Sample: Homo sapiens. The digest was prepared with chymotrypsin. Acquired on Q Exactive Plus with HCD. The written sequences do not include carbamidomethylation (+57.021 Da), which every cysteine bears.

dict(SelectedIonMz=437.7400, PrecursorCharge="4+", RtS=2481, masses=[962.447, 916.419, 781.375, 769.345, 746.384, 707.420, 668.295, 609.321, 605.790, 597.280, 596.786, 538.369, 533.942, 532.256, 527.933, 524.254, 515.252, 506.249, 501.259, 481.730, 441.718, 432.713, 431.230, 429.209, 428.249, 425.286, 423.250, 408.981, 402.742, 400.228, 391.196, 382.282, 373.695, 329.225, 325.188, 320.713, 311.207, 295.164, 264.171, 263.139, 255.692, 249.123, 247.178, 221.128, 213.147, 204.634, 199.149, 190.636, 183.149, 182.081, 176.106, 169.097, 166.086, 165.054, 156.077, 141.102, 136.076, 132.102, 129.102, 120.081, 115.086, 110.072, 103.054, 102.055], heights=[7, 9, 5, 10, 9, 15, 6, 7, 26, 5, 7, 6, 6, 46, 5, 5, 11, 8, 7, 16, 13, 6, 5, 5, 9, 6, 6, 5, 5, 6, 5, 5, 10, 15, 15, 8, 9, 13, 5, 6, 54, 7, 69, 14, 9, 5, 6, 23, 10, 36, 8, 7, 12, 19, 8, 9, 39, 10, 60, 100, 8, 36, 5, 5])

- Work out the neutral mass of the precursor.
  Mass (neutral) 1746.931 Da, computed as (m/z − 1.00728) × 4.

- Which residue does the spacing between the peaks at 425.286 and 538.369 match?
  The spacing of 113.083 matches leucine or isoleucine (L/I), whose residue mass is 113.084.

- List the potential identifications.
    KKAPIFTSEHGEKLY (99%)

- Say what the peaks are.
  [(102.06, "E immonium"), (110.07, "H immonium"), (120.08, "F immonium"), (129.10, "b2++"), (136.08, "Y immonium"), (141.10, "internal-AP-CO"), (169.10, "internal-AP"), (182.08, "y1"), (204.63, "b4-NH3++"), (213.15, "b4++"), (221.13, "internal-FT-CO"), (249.12, "internal-FT"), (295.16, "y2"), (311.21, "b3-NH3"), (373.70, "y6++"), (425.29, "b4"), (428.25, "internal-GEKL"), (429.21, "y7-H2O++"), (481.73, "y8++"), (532.26, "y9++"), (538.37, "b5"), (596.79, "y10-H2O++"), (597.28, "y10-NH3++"), (605.79, "y10++"), (609.32, "y5"), (746.38, "y6"), (962.45, "y8")]